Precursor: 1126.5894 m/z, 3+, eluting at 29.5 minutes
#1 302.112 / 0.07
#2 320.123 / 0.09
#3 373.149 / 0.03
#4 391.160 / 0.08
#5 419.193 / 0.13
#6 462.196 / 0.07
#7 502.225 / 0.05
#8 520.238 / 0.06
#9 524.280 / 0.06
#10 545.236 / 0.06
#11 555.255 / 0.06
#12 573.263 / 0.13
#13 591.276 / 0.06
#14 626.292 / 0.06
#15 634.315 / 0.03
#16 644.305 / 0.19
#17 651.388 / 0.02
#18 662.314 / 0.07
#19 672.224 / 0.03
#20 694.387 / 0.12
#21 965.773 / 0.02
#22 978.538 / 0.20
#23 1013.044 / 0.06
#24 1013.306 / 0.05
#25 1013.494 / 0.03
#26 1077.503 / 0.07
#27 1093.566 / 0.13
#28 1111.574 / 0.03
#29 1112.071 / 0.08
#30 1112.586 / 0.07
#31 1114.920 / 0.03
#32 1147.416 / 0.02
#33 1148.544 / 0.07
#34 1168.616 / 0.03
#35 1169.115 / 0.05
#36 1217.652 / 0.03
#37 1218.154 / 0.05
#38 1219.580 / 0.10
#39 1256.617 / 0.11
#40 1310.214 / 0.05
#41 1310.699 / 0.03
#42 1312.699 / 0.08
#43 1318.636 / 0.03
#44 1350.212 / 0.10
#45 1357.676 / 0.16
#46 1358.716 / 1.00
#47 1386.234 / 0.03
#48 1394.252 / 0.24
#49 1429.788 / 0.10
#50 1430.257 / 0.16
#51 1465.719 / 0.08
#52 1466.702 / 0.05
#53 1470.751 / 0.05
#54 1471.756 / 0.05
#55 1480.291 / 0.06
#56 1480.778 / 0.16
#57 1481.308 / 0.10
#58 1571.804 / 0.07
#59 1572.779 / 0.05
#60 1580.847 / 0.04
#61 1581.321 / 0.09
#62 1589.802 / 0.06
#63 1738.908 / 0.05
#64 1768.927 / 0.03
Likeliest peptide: TVW(diox)TAAPGQVLRPNSPVTLTYDNGLGLTFTR 85%
Modifications: dioxidation on W3; Molecular formula: C151H237N41O47; Monoisotopic mass: 3376.7416 Da; Precursor error: +1.4 ppm; Share of listed intensity explained: 66%; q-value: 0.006; Protein match: Membrane protein insertase YidC (yidC, B8H1E8); Protein positions: 147-177; Neutral mass: 3376.746 Da
Fragment annotation:
* 302.112 = int(W(diox)T-H2O)
* 320.123 = int(W(diox)T)
* 373.149 = int(W(diox)TA-H2O)
* 391.160 = int(W(diox)TA)
* 419.193 = b3
* 462.196 = int(W(diox)TAA)
* 502.225 = b4-H2O
* 520.238 = b4
* 524.280 = y4
* 573.263 = b5-H2O
* 591.276 = b5
* 634.315 = a6
* 644.305 = b6-H2O
* 662.314 = b6
* 694.387 = y6
* 978.538 = y9
* 1093.566 = y10
* 1111.574 = y20^2
* 1217.652 = y22^2
* 1218.154 = y22^2 13C
* 1256.617 = y11
* 1310.214 = y24^2
* 1312.699 = b12
* 1350.212 = y25-NH3^2
* 1357.676 = y12
* 1358.716 = y25^2
* 1394.252 = y26^2
* 1429.788 = y27^2
* 1470.751 = y13
* 1471.756 = y28-NH3^2
* 1480.291 = y28^2
* 1571.804 = y14

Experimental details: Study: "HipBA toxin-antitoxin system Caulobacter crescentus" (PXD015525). This one is from Caulobacter vibrioides NA1000. Recorded for this sample: strain: NA1000; material: cells; genotype: wild type; time: exponential phase; medium: PYE; extract: SCX fraction, IMAC phosphopeptide enrichment. Digestion protease: trypsin. Tandem mass spectra were obtained on Q Exactive by means of HCD fragmentation.